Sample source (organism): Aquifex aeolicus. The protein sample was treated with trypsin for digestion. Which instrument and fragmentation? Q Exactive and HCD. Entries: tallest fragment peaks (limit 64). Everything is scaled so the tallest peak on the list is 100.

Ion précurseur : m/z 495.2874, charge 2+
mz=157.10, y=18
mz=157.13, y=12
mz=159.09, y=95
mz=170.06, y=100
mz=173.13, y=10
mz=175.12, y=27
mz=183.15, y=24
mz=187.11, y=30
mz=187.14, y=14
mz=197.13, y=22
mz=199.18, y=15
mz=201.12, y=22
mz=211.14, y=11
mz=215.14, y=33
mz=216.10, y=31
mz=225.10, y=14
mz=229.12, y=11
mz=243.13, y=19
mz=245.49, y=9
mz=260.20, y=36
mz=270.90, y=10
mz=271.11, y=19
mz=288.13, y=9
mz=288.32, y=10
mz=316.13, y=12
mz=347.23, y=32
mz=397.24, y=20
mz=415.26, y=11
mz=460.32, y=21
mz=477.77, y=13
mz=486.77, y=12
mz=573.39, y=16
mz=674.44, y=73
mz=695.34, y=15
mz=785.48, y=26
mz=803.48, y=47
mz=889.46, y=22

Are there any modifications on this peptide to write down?
Nope.

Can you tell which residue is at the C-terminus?
K (lysine).

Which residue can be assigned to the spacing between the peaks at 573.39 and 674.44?
It works out to 101.05, which fits threonine (T) (residue mass 101.05).

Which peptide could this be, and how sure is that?
WETLLSIK - very high

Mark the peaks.
159.09 immonium W
674.44 y6
803.48 y7
260.20 y2
215.14 TL internal
347.23 y3
785.48 y7-18
201.12 LS internal
197.13 TL-18 internal
460.32 y4
573.39 y5
187.14 TL-28 internal
486.77 parent-17^2
316.13 b2
415.26 TLLS internal
173.13 LS-28 internal
288.13 a2

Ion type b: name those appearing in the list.
b2.

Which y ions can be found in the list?
y2, y3, y4, y5, y6 and y7.